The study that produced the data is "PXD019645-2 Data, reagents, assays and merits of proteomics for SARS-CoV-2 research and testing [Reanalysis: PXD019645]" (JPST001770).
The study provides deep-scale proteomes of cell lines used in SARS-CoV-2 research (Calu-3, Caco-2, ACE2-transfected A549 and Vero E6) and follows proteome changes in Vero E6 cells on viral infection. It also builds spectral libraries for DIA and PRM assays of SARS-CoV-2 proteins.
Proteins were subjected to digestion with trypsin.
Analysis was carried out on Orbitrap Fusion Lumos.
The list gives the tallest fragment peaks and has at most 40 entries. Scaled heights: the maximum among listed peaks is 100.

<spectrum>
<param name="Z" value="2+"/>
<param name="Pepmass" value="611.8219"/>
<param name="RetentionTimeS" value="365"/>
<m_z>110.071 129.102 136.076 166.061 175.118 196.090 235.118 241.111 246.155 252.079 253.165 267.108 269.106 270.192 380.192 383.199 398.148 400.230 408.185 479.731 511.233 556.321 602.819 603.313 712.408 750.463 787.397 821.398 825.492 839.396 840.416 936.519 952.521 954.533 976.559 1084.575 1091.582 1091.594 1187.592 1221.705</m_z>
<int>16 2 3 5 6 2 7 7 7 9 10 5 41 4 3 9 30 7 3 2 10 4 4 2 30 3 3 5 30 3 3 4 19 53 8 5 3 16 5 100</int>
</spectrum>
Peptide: MHELVGGVPQR (prob. 0.99)
Modifications: none
Formula: C52H87N17O15S
Bonds covered: 7 of 10
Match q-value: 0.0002
Residues whose order the peaks leave open: V5-G6, G7-V8, P9-Q10
Annotated peaks:
- y1+, 175.118
- y3+, 400.230
- y5+, 556.321
- y7+, 712.408
- y8+, 825.492
- y9+, 954.533
- y10+, 1091.594
- b2+, 269.106
- b3+, 398.148
- b4+, 511.233
- y3-NH3+, 383.199
- y9-H2O+, 936.519
- a2+, 241.111
- precursor-H2O++, 602.819
- precursor-NH3++, 603.313
- int(HE), 267.108
- int(HEL), 380.192
- immonium H, 110.071